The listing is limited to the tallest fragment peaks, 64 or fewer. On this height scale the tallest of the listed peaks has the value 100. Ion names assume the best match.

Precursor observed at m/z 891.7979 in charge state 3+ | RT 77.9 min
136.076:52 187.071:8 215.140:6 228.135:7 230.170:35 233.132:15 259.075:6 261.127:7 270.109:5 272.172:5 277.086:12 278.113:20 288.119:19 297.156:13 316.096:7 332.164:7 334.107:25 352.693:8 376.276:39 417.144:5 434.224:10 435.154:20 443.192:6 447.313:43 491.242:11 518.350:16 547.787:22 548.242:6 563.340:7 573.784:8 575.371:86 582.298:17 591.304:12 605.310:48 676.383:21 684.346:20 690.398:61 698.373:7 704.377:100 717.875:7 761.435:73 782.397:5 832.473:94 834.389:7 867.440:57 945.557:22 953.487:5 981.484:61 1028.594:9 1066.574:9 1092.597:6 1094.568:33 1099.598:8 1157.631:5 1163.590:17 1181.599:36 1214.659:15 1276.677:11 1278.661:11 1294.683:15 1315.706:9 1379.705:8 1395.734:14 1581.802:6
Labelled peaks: 376.276 y1; 447.313 y2; 518.350 y3; 575.371 y4; 690.398 y5; 761.435 y6; 832.473 y7; 945.557 y8; 1092.597 y9; 1278.661 y11; 1379.705 y12; 605.310 b4; 704.377 b5; 867.440 b6; 981.484 b7; 1094.568 b8; 1181.599 b9; 1294.683 b10; 1395.734 b11; 1581.802 b13; 1028.594 y9-CH4SO; 1157.631 y10-CH4SO; 1214.659 y11-CH4SO; 1315.706 y12-CH4SO; 1163.590 b9-H2O; 1276.677 b10-H2O; 676.383 a5; 953.487 a7; 1066.574 a8; 187.071 int. GE; 215.140 int. LT; 228.135 int. NL; 233.132 int. M[Oxidation]I-CO; 259.075 int. EM[Oxidation]-H2O; 261.127 int. M[Oxidation]I; 270.109 int. TGE-H2O; 277.086 int. EM[Oxidation]; 278.113 int. YN; 288.119 int. TGE; 316.096 int. GEM[Oxidation]-H2O; 332.164 int. M[Oxidation]IA; 334.107 int. GEM[Oxidation]; 435.154 int. TGEM[Oxidation]; 136.076 immonium Y; 230.170 cleaved tag
Putative peptide: [TMT6plex]-SSSNVYNLSLTGEM[Oxidation]IAADGAAK[TMT6plex]
Probability: 0.99
Mods: a TMT 6/10/11-plex tag on the N-terminus, oxidation on M14 and a TMT 6/10/11-plex tag on K22; Calculated monoisotopic mass: 2672.3733 Da; Mass error: -0.5 ppm; Matched intensity: 86%; Bond coverage: 17 of 21; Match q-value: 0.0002; Protein match: Iron deficiency-induced protein A (idiA, Q31L64); Location: 177-198

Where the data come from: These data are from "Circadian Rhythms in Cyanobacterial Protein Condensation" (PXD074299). Species of origin: Synechococcus elongatus PCC 7942 = FACHB-805. Conditions of this sample: strain: PCC 7942; time: dawn; extract: soluble supernatant fraction. Proteolytic enzyme: trypsin. Measured on Orbitrap Fusion Lumos (HCD).